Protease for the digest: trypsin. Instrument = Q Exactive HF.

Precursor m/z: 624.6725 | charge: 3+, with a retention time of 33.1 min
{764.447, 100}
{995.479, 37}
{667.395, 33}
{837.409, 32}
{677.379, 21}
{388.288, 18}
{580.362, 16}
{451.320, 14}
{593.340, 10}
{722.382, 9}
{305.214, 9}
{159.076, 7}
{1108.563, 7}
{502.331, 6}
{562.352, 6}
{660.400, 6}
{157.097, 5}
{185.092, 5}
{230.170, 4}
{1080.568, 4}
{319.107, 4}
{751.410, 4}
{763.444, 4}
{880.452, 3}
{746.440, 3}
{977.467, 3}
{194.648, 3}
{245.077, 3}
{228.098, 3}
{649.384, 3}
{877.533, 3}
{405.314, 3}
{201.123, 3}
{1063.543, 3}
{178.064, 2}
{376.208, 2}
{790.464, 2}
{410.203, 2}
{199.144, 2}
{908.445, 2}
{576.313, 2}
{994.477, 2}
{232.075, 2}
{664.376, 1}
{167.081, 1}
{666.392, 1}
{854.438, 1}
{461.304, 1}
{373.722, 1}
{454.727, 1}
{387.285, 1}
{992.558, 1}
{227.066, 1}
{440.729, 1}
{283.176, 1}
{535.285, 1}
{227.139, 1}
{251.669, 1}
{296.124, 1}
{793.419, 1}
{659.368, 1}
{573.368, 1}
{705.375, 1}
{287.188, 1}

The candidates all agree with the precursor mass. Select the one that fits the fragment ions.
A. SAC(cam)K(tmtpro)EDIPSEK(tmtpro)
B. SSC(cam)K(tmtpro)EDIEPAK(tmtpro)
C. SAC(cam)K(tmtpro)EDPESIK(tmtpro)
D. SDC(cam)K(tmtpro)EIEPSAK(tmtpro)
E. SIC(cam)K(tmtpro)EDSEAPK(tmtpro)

Best fit: A

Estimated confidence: firm, 99%
Matched peaks:
mz,ion
451.320,y1
580.362,y2
667.395,y3
764.447,y4
877.533,y5
992.558,y6
159.076,b2
319.107,b3
751.410,b4
376.208,b4++
880.452,b5
440.729,b5++
995.479,b6
1108.563,b7
562.352,y2-H2O
649.384,y3-H2O
746.440,y4-H2O
373.722,y4-H2O++
977.467,b6-H2O
1080.568,a7
157.097,int(PS-CO)
167.081,int(PS-H2O)
185.092,int(PS)
227.066,int(ED-H2O)
232.075,int(AC(cam))
245.077,int(ED)
593.340,int(C(cam)K(tmtpro))
659.368,int(K(tmtpro)ED-H2O)
664.376,int(AC(cam)K(tmtpro))
677.379,int(K(tmtpro)ED)
722.382,int(C(cam)K(tmtpro)E)
790.464,int(K(tmtpro)EDI)
793.419,int(AC(cam)K(tmtpro)E)
837.409,int(C(cam)K(tmtpro)ED)
305.214,intact tag